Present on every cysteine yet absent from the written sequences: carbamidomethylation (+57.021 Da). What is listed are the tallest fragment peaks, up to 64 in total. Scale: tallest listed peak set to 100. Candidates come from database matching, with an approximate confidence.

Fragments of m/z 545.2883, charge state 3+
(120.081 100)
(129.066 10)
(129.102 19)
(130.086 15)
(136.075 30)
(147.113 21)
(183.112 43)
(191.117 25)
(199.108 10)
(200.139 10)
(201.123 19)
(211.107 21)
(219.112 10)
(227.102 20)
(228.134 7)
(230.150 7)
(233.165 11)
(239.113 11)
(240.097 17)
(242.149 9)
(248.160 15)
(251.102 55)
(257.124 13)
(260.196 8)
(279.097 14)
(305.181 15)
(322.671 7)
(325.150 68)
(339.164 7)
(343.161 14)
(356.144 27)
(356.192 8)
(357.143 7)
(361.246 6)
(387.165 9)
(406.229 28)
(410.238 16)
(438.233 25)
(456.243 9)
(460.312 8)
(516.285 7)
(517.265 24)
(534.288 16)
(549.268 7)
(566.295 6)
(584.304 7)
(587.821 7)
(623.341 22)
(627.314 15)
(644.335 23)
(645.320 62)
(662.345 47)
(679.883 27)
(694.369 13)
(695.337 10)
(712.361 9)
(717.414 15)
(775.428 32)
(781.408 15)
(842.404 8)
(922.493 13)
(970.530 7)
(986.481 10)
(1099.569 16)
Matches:
#1 QVN[Deamidated]LQQFIQQTGTK [fairly confident, 95%]
Modifications: deamidation on N3; Calculated monoisotopic mass: 1632.8471 Da; Error: -2.5 ppm; Protein match: Ras association domain-containing protein 8 (RASSF8, Q8NHQ8); Protein positions: 346-359; Stretches of unproven order: Q1-V2
What each peak is: 147.11 [y1 +K], 248.16 [y2 +T], 305.18 [y3 +G], 406.23 [y4 +T], 534.29 [y5 +Q], 662.35 [y6 +Q], 775.43 [y7 +I], 922.49 [y8 +F], 228.13 [b2 +QV], 343.16 [b3 +N[Deamidated]], 456.24 [b4 +L], 584.30 [b5 +Q], 712.36 [b6 +Q], 129.10 [y1-18], 130.09 [y1-17], 230.15 [y2-18], 517.27 [y5-17], 644.34 [y6-18], 645.32 [y6-17], 322.67 [y6-18(2+)], 211.11 [b2-17], 325.15 [b3-18], 438.23 [b4-18], 566.30 [b5-18], 695.34 [b6-17], 842.40 [b7-17], 200.14 [a2], 242.15 [internal LQ], 257.12 [internal QQ], 120.08 [imm F]

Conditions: Sample source (organism): Homo sapiens. Protein cleavage by trypsin. Fragmentation type: HCD.